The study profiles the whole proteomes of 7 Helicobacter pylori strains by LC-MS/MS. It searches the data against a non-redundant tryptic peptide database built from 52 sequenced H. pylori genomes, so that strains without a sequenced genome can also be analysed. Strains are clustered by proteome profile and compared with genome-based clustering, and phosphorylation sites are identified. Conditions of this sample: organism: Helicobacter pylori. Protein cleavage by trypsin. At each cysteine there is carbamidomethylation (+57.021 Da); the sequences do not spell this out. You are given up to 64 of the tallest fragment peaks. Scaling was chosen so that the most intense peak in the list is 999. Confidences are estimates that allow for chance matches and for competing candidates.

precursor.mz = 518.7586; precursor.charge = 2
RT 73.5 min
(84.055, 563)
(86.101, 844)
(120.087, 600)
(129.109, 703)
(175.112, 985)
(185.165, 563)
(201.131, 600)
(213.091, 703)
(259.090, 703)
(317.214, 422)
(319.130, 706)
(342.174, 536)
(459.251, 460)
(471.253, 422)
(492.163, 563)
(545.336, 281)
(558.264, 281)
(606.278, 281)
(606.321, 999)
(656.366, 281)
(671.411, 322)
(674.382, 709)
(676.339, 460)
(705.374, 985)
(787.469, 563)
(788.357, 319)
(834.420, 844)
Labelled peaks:
y3 +FHR 459.251
y4 +F 606.321
y5 +V 705.374
y6 +E 834.420
Likeliest peptide: TTEVFFHR
Confidence: 0.98
Chemical formula: C48H69N13O13
Error: -10.7 ppm
Explained intensity: 21%
Protein: S-adenosylmethionine:tRNA ribosyltransferase-isomerase (queA, O25702)
Neutral mass: 1035.503 Da
Order taken from the database: F6-R8